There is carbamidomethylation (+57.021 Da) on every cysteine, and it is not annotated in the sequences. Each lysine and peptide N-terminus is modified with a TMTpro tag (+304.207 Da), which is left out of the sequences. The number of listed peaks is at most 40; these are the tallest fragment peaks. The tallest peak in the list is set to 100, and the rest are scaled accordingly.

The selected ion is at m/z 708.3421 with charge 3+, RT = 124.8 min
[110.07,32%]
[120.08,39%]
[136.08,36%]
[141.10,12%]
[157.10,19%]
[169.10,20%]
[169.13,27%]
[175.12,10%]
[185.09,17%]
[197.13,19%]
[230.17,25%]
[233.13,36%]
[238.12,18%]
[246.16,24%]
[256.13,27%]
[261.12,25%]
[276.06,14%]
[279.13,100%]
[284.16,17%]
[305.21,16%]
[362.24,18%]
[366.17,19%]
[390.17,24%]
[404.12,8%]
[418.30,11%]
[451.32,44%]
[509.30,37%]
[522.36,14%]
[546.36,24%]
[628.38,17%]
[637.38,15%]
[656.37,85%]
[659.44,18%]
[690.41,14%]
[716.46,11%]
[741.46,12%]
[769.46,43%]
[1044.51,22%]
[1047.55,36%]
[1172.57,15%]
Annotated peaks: 279.13 is y2, 366.17 is y3, 362.24 is b1, 509.30 is b2, 656.37 is b3, 769.46 is b4, 1044.51 is b6, 1172.57 is b7, 261.12 is y2-H2O, 628.38 is a3, 741.46 is a4, 157.10 is int. SP-CO, 169.13 is int. PV-CO, 185.09 is int. SP, 197.13 is int. PV, 276.06 is int. CD, 284.16 is int. PVS, 390.17 is int. PYE, 404.12 is int. CDQ, 120.08 is Imm-F, 136.08 is Imm-Y, 305.21 is intact tag
Best hit: GFFICDQPYEPVSPY
Confidence in the match: near certain
Elemental formula: C94[13C]7H140N18[15N]2O28S | Monoisotopic mass: 2122.0042 Da | Precursor error: +0.1 ppm | Intensity explained: 62% | Bond coverage: 8 of 14 | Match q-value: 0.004 | Peptide ends: one end was not made by the enzyme | Order not fixed by the main ion series: C5-D6, P8-V12, P14-Y15

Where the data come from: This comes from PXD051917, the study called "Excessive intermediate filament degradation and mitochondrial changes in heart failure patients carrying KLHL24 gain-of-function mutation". Sample from Homo sapiens. Proteolytic enzyme: trypsin. Fragmentation by HCD; spectra measured on Orbitrap Exploris 480.